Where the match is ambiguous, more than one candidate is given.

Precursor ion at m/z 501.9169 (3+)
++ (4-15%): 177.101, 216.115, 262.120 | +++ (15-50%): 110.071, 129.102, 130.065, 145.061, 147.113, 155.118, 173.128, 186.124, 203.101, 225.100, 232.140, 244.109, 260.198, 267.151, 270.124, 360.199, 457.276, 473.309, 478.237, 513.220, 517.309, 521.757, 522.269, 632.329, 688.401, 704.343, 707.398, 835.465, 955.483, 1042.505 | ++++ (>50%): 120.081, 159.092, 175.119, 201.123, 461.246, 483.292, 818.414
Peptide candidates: {"SGGFLSHWDQLTR": "99%"}
Chemical formula: C67H98N20O20 | Monoisotopic mass: 1502.7266 Da | Error: +1.5 ppm | Cleavages seen: 7 of 12 | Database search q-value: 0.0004
Assignments: 175.12: y_1, 517.31: y_4, 632.33: y_5, 818.41: y_6, 955.48: y_7, 478.24: y_7^2+, 1042.51: y_8, 521.76: y_8^2+, 145.06: b_2, 186.12: y_3-H2O^2+, 262.12: int(GGF), 110.07: imm(H), 120.08: imm(F), 159.09: imm(W)

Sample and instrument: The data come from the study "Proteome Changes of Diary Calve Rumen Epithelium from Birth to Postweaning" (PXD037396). Taxon: Bos taurus. Protein digestion was performed with trypsin. Fragmentation was carried out by HCD, with Q Exactive HF as the instrument.